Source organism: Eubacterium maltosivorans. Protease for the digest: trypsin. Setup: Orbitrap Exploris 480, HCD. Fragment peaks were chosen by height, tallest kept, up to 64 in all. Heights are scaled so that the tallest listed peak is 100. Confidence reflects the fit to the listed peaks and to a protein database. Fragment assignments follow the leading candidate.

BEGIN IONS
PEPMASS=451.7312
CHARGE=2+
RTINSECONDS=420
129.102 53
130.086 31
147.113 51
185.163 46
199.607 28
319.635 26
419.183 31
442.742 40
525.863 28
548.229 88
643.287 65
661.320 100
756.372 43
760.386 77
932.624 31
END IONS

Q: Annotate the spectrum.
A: 419.183 -> y3 +EDR, 548.229 -> y4 +E, 661.320 -> y5 +I, 760.386 -> y6 +V

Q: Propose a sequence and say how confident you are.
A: AAVIEEDR (99%)

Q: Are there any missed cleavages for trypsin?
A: No.

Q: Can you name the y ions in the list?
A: y3, y4, y5 and y6.